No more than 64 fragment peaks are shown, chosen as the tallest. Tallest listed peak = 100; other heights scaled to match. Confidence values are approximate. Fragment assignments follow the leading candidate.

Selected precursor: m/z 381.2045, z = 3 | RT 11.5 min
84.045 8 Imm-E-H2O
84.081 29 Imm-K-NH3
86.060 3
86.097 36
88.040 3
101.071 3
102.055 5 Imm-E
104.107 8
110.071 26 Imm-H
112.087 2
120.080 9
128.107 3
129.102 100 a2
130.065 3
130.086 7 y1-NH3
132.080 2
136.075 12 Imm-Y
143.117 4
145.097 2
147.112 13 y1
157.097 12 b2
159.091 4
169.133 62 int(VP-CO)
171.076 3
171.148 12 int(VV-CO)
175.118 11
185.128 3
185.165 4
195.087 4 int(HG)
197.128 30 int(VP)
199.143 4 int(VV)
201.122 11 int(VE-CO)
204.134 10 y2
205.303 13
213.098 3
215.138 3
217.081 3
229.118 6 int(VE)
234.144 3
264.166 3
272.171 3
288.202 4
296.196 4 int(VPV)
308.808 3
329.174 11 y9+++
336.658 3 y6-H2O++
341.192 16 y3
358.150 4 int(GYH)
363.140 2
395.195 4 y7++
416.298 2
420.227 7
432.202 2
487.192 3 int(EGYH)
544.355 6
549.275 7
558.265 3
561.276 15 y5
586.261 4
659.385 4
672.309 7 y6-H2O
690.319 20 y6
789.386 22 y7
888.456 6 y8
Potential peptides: {"GVPVVEGYHGK": "99%"}
Molecular formula: C52H80N14O15; Bond coverage: 8 of 10; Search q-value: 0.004; Protein match: Methylcrotonoyl-CoA carboxylase subunit alpha, mitochondrial (Mccc1, Q99MR8); Position in protein: 170-180; Species: Mus musculus; Cleavage: one end was not made by the enzyme; Order taken from the database: G1-V2, G7-Y8

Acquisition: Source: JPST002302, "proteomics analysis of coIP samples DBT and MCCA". The sample comes from Mus musculus. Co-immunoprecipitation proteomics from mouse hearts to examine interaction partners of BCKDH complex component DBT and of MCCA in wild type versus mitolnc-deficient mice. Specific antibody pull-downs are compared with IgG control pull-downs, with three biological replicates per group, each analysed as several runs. Sample details: genotype: wild type; treatment: anti-MCCA antibody pull-down. The proteins underwent trypsin digestion. Setup: Q Exactive, HCD.